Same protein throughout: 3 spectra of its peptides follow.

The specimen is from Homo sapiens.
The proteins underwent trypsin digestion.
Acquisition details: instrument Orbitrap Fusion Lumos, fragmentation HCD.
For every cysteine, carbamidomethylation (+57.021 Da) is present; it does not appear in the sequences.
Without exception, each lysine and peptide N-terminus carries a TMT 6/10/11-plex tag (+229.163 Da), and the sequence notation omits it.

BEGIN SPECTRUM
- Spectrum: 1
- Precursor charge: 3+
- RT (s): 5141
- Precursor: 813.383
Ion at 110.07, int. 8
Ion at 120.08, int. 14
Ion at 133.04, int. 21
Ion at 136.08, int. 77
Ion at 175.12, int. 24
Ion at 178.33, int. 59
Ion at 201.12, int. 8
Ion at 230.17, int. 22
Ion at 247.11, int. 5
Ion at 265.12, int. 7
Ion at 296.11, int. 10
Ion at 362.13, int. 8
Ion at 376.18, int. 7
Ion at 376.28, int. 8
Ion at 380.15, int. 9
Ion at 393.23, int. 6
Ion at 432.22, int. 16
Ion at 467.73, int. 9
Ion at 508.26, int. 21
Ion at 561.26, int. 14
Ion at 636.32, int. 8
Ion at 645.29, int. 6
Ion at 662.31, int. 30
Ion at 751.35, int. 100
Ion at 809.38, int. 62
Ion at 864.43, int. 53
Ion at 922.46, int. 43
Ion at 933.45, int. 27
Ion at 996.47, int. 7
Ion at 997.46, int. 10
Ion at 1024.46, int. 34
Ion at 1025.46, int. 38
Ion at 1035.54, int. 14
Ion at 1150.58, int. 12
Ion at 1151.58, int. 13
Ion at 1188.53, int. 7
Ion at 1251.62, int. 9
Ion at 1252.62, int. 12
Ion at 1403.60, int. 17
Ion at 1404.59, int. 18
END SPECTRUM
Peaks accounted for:
* 120.08 = immonium F
* 133.04 = immonium C(cam)
* 136.08 = immonium Y
* 175.12 = y1
* 230.17 = intact tag
* 247.11 = internal YT-H2O
* 265.12 = internal YT
* 362.13 = internal YTD-H2O
* 380.15 = internal YTD
* 393.23 = b1
* 432.22 = y3
* 508.26 = b2
* 561.26 = y4
* 636.32 = b3
* 645.29 = y5-NH3
* 662.31 = y5
* 751.35 = b4
* 809.38 = y6
* 864.43 = b5
* 922.46 = y7
* 996.47 = a6
* 1024.46 = b6
* 1025.46 = b6 iso1
* 1035.54 = y8
* 1150.58 = y9
* 1151.58 = y9 iso1
* 1251.62 = y10
* 1252.62 = y10 iso1
* 1403.60 = b9
* 1404.59 = b9 iso1
Assignment: YDQDLCYTDILFTEQER
Match confidence: almost certain, 99%
Other possibilities: nothing close

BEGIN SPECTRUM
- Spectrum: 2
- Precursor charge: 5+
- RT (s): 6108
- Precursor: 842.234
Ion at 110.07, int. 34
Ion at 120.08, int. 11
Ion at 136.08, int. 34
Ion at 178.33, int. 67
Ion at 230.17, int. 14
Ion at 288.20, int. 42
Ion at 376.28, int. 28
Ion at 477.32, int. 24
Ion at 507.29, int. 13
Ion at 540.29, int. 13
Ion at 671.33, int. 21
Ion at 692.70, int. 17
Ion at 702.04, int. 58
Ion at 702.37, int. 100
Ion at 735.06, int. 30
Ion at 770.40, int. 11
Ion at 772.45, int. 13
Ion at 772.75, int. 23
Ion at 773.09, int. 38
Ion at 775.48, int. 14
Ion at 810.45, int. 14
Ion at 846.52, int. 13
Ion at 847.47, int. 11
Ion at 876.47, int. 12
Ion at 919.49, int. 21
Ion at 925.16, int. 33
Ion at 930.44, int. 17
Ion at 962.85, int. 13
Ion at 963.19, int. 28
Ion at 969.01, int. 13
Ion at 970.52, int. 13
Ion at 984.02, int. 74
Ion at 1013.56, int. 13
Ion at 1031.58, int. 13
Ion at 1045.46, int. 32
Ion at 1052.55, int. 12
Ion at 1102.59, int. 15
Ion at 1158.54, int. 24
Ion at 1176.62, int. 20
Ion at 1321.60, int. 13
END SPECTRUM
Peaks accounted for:
* 110.07 = immonium H
* 136.08 = immonium Y
* 230.17 = intact tag
* 288.20 = y2
* 540.29 = y4
* 671.33 = y5
* 702.04 = b15+++
* 702.37 = b15+++ iso1
* 735.06 = b16+++
* 770.40 = y6
* 772.75 = b17+++
* 773.09 = b17+++ iso1
* 810.45 = b18+++
* 847.47 = b11++
* 919.49 = b13++
* 925.16 = b22+++
* 962.85 = b23+++
* 963.19 = b23+++ iso1
* 984.02 = b14++
* 1045.46 = y8
* 1052.55 = b15++
* 1158.54 = y9
* 1321.60 = y10
Assignment: SYPSLTTKVEESGEHVILGTGELYLDCVMHDLR
Match confidence: almost certain, 99%
Other possibilities: nothing close

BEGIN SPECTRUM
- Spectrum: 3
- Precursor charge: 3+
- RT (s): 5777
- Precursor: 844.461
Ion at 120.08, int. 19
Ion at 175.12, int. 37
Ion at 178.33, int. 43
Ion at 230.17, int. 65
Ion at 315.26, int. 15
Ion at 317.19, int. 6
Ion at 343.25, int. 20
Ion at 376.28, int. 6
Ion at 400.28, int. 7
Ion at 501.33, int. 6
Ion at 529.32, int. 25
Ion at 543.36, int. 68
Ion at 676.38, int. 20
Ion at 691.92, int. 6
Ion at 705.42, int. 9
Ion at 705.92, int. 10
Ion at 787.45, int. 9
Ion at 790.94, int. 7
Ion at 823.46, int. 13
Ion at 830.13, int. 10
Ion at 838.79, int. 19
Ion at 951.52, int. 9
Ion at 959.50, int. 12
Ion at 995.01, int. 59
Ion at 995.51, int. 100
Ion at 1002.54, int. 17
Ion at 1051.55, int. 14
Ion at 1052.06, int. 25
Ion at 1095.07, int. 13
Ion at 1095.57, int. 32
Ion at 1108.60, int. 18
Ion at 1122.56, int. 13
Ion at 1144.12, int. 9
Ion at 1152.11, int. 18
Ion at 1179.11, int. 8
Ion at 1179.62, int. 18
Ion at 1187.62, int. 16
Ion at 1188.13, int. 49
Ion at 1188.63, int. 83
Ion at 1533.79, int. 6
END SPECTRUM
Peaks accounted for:
* 120.08 = immonium F
* 175.12 = y1
* 230.17 = intact tag
* 315.26 = a1
* 317.19 = y3
* 343.25 = b1
* 400.28 = b2
* 501.33 = a3
* 529.32 = b3
* 543.36 = y5
* 676.38 = b4
* 705.42 = b8++
* 705.92 = b8++ iso1
* 790.94 = y11++
* 823.46 = b5
* 838.79 = prec-NH3+++
* 951.52 = b6
* 959.50 = y8
* 995.01 = b12++
* 995.51 = b12++ iso1
* 1051.55 = b13++
* 1052.06 = b13++ iso1
* 1095.07 = y16++
* 1095.57 = y16++ iso1
* 1122.56 = y9
* 1179.11 = b16++
* 1179.62 = b16++ iso1
Assignment: LGEFFQTKYDWDLLAAR
Match confidence: almost certain, 99%
Other possibilities: nothing close

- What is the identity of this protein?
  116 kDa U5 small nuclear ribonucleoprotein component (EFTUD2, Q15029).

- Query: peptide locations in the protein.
  YDQDLCYTDILFTEQER (161-177), SYPSLTTKVEESGEHVILGTGELYLDCVMHDLR (613-645), LGEFFQTKYDWDLLAAR (714-730).

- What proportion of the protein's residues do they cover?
  The peptides include 67 of the 972 residues of the protein (7%).